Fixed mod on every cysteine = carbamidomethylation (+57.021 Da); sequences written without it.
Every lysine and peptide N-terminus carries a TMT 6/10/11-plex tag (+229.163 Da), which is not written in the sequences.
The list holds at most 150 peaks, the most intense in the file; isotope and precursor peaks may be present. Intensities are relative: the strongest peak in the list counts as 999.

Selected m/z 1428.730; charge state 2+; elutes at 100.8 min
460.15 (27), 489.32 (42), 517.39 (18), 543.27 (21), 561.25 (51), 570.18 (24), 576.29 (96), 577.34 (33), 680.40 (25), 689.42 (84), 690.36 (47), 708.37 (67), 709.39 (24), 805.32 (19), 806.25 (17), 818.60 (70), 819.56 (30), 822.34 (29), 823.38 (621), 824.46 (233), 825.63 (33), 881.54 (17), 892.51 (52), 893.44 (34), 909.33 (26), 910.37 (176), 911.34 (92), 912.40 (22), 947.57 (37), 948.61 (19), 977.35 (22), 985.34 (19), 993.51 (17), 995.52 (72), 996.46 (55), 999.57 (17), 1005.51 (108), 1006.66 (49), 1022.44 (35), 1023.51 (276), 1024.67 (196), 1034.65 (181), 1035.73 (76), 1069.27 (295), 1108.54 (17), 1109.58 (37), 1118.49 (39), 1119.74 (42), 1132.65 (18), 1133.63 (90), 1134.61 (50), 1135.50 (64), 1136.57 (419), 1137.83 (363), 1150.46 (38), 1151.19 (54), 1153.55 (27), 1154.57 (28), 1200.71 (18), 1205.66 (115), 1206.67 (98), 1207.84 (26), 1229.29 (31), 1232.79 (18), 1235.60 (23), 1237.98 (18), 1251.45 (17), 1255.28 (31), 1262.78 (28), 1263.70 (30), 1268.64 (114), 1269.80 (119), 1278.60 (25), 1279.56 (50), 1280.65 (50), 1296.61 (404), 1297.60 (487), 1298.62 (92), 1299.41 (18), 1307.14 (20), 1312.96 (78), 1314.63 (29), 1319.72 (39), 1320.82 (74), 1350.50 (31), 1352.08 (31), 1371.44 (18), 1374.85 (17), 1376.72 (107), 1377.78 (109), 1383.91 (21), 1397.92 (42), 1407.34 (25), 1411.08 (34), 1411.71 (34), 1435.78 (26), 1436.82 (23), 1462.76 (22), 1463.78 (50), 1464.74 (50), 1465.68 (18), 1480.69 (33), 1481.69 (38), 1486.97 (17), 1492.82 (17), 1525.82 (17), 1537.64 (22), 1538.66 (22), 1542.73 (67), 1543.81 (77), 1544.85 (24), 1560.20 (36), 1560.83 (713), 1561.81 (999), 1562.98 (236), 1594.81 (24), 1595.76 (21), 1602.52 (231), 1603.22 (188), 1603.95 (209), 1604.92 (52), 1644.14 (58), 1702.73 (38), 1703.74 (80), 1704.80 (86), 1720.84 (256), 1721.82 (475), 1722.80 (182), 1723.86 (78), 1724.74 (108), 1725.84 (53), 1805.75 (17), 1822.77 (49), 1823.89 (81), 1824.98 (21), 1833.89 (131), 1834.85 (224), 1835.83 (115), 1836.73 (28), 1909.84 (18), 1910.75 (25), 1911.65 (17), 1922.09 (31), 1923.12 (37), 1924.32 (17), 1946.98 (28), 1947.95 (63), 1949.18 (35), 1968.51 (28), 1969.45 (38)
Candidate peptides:
1. ETTFN(deam)SLLCPSGGEVSEELSLK (0.98)
PTMs: deamidation on N5; Elemental formula: C118[13C]8H204N26[15N]2O44S; Cleavages seen: 19 of 21; Source protein: Alpha-2-macroglobulin (A2M, P01023); Position in protein: 913-934; Protein's organism: Homo sapiens; Stretches of unproven order: E1-T2, L21-K22
Annotation: 1560.83 -> y13, 823.38 -> b5, 1136.57 -> b8, 1296.61 -> b9, 1023.51 -> b7, 1720.84 -> y14, 824.46 -> b5 13C, 1024.67 -> b7 13C, 1034.65 -> y7, 910.37 -> b6, 1833.89 -> y15, 1268.64 -> a9, 1377.78 -> y11 13C, 1005.51 -> b7-H2O, 1376.72 -> y11, 576.29 -> y3, 911.34 -> b6 13C, 1133.63 -> y8, 1704.80 -> y14-NH3 13C, 689.42 -> y4, 1703.74 -> y14-NH3, 1543.81 -> y13-NH3, 1035.73 -> y7 13C, 995.52 -> a7, 818.60 -> y5, 1542.73 -> y13-H2O, 708.37 -> b4, 892.51 -> b6-H2O, 561.25 -> b3, 1134.61 -> y8 13C, 1463.78 -> y12, 1464.74 -> y12 13C, 1280.65 -> b9-NH3 13C, 1279.56 -> b9-NH3, 1822.77 -> b15, 1006.66 -> b7-H2O 13C, 489.32 -> y2, 1118.49 -> b8-H2O, 1319.72 -> y10, 1481.69 -> b11 13C, 1702.73 -> y14-H2O, 947.57 -> y6, 577.34 -> y3 13C, 1480.69 -> b11, 819.56 -> y5 13C, 1262.78 -> y9, 1946.98 -> y16, 460.15 -> b2, 1278.60 -> b9-H2O, 1910.75 -> b16 13C, 680.40 -> a4, 709.39 -> b4 13C, 1544.85 -> y13-NH3 13C, 1594.81 -> b13, 1538.66 -> b12 13C, 1537.64 -> b12, 1462.76 -> b11-H2O, 1595.76 -> b13 13C, 543.27 -> b3-H2O, 948.61 -> y6 13C, 1909.84 -> b16

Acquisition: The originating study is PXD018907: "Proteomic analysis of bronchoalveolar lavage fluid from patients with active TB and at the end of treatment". This one is from Homo sapiens. Exploratory study of the host proteome in bronchoalveolar lavage fluid supernatant from tuberculosis patients, comparing active pretreatment TB cases with clinically cured patients at the end of standard 6-month therapy (one of whom later relapsed). All ten patient samples were multiplexed in a single TMT 10-plex set and fractionated into 10 fractions before LC-MS. Sample conditions: material: bronchoalveolar lavage fluid supernatant; mixed groups: active TB pretreatment and end of treatment in one TMT set; extract: albumin and IgG depleted, C18 StageTip fractionated peptides; fraction: fraction 3. Cleaved with trypsin. Run on Orbitrap Fusion Lumos, fragmented with CID. MS2 resolution: low (0.5 m/z tolerance).